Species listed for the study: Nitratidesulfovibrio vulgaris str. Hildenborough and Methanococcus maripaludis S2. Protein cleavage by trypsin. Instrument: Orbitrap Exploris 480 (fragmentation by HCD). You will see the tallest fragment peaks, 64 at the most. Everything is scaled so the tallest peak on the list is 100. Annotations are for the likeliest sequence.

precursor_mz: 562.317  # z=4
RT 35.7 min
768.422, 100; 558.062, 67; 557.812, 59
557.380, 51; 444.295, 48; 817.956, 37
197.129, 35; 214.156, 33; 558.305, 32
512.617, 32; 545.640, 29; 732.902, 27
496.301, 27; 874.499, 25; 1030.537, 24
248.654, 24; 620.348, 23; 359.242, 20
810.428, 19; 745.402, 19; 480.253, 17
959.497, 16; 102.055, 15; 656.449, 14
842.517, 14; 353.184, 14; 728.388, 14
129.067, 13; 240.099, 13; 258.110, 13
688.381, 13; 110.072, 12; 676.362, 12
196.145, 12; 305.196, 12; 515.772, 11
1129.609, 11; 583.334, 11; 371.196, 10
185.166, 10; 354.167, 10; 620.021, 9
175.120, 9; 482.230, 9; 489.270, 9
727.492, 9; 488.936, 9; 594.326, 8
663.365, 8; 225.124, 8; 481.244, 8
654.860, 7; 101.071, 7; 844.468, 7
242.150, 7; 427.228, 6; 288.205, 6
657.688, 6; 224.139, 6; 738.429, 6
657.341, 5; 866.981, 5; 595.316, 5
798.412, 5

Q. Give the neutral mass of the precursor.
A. Taking the proton mass 1.00728 off the m/z and then multiplying by 4 gives 2245.239 Da.

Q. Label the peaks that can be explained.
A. {"a1": 101.071, "immonium E": 102.055, "immonium H": 110.072, "y1": 175.120, "a2": 214.156, "b2-H2O": 224.139, "b2-NH3": 225.124, "int EQ-H2O": 240.099, "b2": 242.150, "y4²⁺": 248.654, "int EQ": 258.110, "y2": 288.205, "y5²⁺": 305.196, "b3-H2O": 353.184, "b3-NH3": 354.167, "y3": 359.242, "b3": 371.196, "y7²⁺": 427.228, "b4-H2O": 481.244, "b4-NH3": 482.230, "y12³⁺": 488.936, "y12³⁺ 13C": 489.270, "y4": 496.301, "y13³⁺": 512.617, "y14³⁺": 545.640, "precursor-H2O⁴⁺": 557.812, "precursor-NH3⁴⁺": 558.062, "y15³⁺": 583.334, "b5-H2O": 594.326, "b5-NH3": 595.316, "y11²⁺": 676.362, "y12²⁺": 732.902, "y6": 738.429, "y13²⁺": 768.422, "b14-H2O²⁺": 810.428, "y14²⁺": 817.956, "y15²⁺": 874.499}

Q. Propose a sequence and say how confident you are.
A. QIEQLVALQRVDDEIHAIR
Posterior probability: 0.99

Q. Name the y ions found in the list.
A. y1, y2, y3, y4, y5, y6, y7, y11, y12, y13, y14 and y15.

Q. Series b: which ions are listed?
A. b2 and b3.

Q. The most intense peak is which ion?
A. The peak at m/z 768.422 comes from y13²⁺, that is, the last 13 residues (ALQRVDDEIHAIR), charge 2+.